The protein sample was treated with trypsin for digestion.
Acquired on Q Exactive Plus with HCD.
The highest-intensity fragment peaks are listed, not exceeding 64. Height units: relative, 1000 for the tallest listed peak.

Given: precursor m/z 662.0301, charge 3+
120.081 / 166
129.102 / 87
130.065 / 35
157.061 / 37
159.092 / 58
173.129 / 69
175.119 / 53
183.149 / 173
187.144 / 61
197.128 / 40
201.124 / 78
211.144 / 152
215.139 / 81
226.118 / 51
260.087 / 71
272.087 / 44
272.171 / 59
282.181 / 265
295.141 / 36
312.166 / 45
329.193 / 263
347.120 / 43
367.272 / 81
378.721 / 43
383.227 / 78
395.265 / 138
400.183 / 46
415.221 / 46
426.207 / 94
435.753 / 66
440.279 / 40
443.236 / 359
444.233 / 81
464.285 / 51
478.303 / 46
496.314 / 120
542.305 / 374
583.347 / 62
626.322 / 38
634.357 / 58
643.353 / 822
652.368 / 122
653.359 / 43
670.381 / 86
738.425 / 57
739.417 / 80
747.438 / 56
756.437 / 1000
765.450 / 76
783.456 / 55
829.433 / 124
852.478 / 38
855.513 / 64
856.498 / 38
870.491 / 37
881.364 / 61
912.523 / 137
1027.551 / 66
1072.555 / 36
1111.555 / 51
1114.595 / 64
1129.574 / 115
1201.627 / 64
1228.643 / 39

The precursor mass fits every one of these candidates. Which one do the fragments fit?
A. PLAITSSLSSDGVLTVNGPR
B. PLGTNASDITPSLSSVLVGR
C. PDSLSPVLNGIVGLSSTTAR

Best fit: A
Counting the matched b and y ions gives 24 for A, 2 for B and 1 for C.

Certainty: 99%
Peak assignments: 173.13 SL-28 internal; 175.12 y1; 183.15 a2; 187.14 IT-28 internal; 197.13 IT-18 internal; 201.12 SL internal; 211.14 b2; 215.14 IT internal; 260.09 SDG internal; 272.17 y2; 282.18 b3; 312.17 y3-17; 329.19 y3; 347.12 SSDG internal; 367.27 a4; 378.72 y7(2+); 395.27 b4; 426.21 y4-17; 443.24 y4; 478.30 b5-18; 496.31 b5; 542.31 y5; 583.35 b6; 626.32 y6-17; 643.35 y6; 652.37 b7-18; 670.38 b7; 738.43 y7-18; 739.42 y7-17; 756.44 y7; 765.45 b8-18; 783.46 b8; 852.48 b9-18; 855.51 y8; 870.49 b9; 912.52 y9; 1027.55 y10; 1072.56 b11; 1111.56 b12-18; 1114.60 y11; 1129.57 b12; 1201.63 y12; 1228.64 b13